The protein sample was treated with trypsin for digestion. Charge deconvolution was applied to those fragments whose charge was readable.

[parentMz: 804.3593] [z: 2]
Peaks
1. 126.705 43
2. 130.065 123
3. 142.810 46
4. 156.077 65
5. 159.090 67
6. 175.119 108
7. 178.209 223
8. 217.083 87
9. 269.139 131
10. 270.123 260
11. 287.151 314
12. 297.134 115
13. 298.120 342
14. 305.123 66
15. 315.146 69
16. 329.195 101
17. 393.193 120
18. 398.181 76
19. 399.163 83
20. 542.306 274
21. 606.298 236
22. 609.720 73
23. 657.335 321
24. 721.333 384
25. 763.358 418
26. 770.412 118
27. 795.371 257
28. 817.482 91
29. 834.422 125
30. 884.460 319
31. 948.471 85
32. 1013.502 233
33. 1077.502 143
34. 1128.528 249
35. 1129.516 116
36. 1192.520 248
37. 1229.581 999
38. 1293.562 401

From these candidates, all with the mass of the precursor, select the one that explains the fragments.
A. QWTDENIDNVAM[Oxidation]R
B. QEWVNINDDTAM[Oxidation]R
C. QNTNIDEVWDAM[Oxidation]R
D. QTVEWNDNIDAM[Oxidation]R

A.

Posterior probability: 99%
Marked peaks: 175.119 y1, 393.193 y3, 606.298 y5, 721.333 y6, 834.422 y7, 948.471 y8, 1077.502 y9, 1192.520 y10, 1293.562 y11, 315.146 b2, 305.123 y2-NH3, 329.195 y3-CH4SO, 542.306 y5-CH4SO, 657.335 y6-CH4SO, 770.412 y7-CH4SO, 884.460 y8-CH4SO, 1013.502 y9-CH4SO, 1128.528 y10-CH4SO, 1229.581 y11-CH4SO, 297.134 b2-H2O, 298.120 b2-NH3, 398.181 b3-H2O, 399.163 b3-NH3, 287.151 a2, 159.090 imm W